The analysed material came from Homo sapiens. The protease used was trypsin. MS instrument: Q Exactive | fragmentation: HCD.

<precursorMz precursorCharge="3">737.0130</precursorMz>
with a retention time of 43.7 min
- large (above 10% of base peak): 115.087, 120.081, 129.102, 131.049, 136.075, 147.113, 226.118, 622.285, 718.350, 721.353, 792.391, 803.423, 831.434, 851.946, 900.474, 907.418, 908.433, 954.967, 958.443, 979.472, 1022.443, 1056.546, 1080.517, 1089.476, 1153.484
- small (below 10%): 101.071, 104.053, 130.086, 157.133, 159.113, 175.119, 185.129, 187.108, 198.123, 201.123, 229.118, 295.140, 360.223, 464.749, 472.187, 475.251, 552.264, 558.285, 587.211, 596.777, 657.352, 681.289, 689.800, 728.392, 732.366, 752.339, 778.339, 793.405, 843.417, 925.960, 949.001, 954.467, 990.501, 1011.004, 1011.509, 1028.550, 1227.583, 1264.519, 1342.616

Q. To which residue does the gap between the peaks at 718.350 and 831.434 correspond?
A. It works out to 113.084, which fits leucine or isoleucine (L/I) (residue mass 113.084).

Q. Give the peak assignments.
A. {"147.11": "y1 +K", "360.22": "y3 +NV", "475.25": "y4 +D", "622.29": "y5 +M(+15.99)", "721.35": "y6 +V", "792.39": "y7 +A", "907.42": "y8 +D", "1022.44": "y9 +D", "1153.48": "y10 +M", "689.80": "y12++ +PQ", "718.35": "b6", "831.43": "b7 +L", "464.75": "b8++ +P", "1056.55": "b9 +Q", "129.10": "y1-H2O", "130.09": "y1-NH3", "558.29": "y5-CH4SO", "657.35": "y6-CH4SO", "728.39": "y7-CH4SO", "843.42": "y8-CH4SO", "958.44": "y9-CH4SO", "1264.52": "y11-NH3", "681.29": "y12-NH3++", "1028.55": "a9", "198.12": "PQ-CO internal", "201.12": "DL-CO internal", "226.12": "PQ internal", "229.12": "DL internal", "472.19": "PQMD internal", "587.21": "PQMDD internal", "101.07": "Imm-Q", "104.05": "Imm-M", "120.08": "Imm-F"}

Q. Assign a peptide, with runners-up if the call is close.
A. VFRAEDLPQMDDAVM(+15.99)DNVK
Match confidence: 99%

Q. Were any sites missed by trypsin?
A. Yes, 1: after R3.

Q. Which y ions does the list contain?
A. y1, y3, y4, y5, y6, y7, y8, y9, y10 and y12.